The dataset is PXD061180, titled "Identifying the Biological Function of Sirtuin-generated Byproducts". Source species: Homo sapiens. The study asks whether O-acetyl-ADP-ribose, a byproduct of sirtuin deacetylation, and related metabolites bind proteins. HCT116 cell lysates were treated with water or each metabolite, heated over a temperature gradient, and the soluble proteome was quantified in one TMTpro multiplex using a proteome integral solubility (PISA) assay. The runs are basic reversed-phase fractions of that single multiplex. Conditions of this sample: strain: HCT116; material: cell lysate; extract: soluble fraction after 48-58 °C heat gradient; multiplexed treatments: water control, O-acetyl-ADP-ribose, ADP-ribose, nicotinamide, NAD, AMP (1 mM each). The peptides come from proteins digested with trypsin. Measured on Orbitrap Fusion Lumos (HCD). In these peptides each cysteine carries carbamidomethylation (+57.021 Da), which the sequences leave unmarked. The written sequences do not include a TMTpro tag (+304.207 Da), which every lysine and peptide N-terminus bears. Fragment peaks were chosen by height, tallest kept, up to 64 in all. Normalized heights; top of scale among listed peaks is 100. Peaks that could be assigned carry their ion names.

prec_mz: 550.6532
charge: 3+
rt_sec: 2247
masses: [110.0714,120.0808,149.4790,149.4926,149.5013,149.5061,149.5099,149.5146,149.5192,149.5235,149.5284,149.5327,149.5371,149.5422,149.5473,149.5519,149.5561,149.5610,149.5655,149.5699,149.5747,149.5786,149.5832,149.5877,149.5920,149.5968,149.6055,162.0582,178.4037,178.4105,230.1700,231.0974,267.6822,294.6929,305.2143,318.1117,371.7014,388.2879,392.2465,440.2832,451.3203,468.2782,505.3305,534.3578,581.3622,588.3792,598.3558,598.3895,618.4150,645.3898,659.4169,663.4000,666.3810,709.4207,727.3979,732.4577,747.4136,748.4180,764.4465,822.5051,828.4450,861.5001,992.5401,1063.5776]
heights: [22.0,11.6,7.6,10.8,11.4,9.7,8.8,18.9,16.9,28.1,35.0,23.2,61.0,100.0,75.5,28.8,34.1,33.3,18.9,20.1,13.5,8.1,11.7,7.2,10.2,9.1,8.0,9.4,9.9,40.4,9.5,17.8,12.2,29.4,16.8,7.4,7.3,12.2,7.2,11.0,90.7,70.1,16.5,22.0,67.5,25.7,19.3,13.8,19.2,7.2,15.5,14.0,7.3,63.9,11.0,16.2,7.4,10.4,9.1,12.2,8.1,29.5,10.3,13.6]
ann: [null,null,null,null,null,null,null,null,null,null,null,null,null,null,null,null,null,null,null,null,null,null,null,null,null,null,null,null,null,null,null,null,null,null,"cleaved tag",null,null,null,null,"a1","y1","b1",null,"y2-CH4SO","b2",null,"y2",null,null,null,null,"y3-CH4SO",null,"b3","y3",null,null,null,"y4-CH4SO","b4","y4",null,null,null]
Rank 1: YIQLTEM(ox)K 0.99
Calculated mass: 1648.9355 Da
Error: +1.4 ppm
Explained intensity: 29%
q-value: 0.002